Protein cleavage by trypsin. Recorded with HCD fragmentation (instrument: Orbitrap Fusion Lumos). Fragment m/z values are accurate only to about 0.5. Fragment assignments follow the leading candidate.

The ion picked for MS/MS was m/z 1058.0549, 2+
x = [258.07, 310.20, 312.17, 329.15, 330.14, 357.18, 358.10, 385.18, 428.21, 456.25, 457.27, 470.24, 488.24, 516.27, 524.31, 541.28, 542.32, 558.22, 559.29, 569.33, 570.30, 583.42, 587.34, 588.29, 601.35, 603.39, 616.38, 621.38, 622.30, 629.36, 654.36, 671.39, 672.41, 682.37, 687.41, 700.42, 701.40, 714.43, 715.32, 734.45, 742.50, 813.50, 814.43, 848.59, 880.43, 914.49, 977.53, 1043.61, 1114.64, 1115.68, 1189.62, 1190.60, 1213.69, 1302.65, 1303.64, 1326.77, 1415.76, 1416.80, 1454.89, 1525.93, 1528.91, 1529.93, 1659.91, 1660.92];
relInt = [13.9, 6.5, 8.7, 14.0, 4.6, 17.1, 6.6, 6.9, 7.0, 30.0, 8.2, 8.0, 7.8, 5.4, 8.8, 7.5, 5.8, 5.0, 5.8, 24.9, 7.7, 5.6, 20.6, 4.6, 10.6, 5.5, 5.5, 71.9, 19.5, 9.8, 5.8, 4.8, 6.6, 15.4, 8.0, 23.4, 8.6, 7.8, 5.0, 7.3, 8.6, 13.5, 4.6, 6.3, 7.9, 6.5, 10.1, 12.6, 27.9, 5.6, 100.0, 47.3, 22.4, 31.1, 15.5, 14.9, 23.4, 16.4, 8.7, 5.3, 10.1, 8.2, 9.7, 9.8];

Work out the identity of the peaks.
{"1189.62": "y10", "621.38": "y5", "1190.60": "y10 M+1", "1302.65": "y11", "456.25": "b5", "569.33": "b6-18", "700.42": "b7", "1415.76": "y12", "587.34": "b6", "622.30": "y5 M+1", "357.18": "b4", "1416.80": "y12 M+1", "1303.64": "y11 M+1", "682.37": "b7-18", "329.15": "a4", "258.07": "b3", "813.50": "b8", "1528.91": "y13", "977.53": "y8", "1660.92": "y14 M+1", "1659.91": "y14", "524.31": "y4", "701.40": "b7 M+1", "1529.93": "y13 M+1", "457.27": "b5 M+1", "734.45": "y6", "428.21": "a5", "672.41": "a7", "310.20": "y2", "848.59": "y7", "559.29": "a6", "603.39": "y5-18", "814.43": "b8 M+1", "588.29": "b6 M+1"}

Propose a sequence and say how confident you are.
AADVVMILLPDENIPDVYK
How sure: high, 99%
Also possible: none found

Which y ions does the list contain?
y2, y4, y5, y6, y7, y8, y10, y11, y12, y13 and y14.